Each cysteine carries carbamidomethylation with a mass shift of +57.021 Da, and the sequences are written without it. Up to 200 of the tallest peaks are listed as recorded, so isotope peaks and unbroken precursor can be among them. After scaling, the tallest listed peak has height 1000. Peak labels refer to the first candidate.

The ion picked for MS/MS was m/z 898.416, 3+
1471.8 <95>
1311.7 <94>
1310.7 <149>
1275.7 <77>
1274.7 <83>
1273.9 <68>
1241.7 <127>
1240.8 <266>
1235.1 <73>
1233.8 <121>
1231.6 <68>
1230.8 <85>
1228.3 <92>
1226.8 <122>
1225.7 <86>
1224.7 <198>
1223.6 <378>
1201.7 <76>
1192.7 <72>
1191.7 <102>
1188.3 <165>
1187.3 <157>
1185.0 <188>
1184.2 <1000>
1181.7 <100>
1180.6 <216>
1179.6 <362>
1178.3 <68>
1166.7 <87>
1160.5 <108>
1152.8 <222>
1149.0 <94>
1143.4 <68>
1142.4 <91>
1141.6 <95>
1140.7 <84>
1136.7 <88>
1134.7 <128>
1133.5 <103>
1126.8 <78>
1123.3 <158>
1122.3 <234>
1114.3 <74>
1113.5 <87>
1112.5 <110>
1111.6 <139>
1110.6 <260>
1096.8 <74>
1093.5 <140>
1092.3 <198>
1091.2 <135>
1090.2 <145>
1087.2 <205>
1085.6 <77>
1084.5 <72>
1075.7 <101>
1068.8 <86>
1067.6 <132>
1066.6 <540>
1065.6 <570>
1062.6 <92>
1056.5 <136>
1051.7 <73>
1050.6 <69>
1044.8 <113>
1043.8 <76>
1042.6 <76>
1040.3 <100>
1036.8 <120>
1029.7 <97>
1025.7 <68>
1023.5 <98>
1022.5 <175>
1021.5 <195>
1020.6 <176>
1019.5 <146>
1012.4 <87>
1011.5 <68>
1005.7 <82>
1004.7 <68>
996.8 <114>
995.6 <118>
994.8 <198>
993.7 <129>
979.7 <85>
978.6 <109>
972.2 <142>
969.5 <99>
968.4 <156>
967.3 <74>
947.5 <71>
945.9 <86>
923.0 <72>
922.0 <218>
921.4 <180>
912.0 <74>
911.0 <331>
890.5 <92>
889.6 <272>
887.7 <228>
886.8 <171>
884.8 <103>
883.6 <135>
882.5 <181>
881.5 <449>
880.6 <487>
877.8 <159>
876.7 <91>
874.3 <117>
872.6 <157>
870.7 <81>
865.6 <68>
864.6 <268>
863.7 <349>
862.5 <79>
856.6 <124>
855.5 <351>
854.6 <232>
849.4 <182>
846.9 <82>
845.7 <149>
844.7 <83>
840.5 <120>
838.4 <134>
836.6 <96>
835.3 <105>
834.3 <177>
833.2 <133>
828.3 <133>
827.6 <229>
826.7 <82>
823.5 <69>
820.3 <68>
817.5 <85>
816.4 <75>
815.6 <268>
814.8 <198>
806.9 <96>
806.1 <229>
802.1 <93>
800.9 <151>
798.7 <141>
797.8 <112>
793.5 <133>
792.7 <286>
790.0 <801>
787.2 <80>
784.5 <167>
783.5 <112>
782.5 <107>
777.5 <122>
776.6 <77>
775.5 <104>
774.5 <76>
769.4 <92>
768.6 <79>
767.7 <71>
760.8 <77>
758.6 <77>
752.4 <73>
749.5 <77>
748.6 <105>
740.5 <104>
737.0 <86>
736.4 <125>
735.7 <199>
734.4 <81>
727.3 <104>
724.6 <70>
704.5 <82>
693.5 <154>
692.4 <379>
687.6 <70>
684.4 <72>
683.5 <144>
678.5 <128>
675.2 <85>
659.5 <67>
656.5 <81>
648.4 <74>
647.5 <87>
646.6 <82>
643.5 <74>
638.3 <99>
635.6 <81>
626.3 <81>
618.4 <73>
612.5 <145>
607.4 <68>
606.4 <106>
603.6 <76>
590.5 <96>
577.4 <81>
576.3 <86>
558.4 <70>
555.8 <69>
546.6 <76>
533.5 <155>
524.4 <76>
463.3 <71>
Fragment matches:
m/z 692.4: y6
m/z 855.5: y7 +Y
m/z 1065.6: y9 +PL
m/z 1179.6: y10 +N
m/z 1310.7: y11 +M
m/z 993.7: y17^2
m/z 1011.5: b9
m/z 1110.6: b10 +V
m/z 555.8: b10^2
m/z 1223.6: b11 +I
m/z 612.5: b11^2
m/z 863.7: b15^2
m/z 1187.3: b20^2
m/z 1230.8: b21^2 +S
m/z 911.0: b16-H2O^2
m/z 693.5: y6+i
m/z 856.6: y7+i
m/z 1111.6: b10+i
m/z 1180.6: y10+i
m/z 1224.7: b11+i
m/z 1311.7: y11+i
Leading candidate: LLNDHDSDTVICMNPLYEIESSK [very strong]
Mods: only the fixed ones; Residues whose order the peaks leave open: L1-D6, S7-T9, E18-E20, S22-K23

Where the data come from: The specimen is from Magallana gigas. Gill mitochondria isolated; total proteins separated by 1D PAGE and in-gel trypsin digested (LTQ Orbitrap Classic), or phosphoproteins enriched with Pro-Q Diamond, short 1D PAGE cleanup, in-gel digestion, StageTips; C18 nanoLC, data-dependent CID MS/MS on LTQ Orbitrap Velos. Sample conditions: material: gill mitochondria; extract: phosphoprotein-enriched mitochondrial proteins. Proteins were subjected to digestion with trypsin. MS2 resolution: low (0.5 m/z tolerance).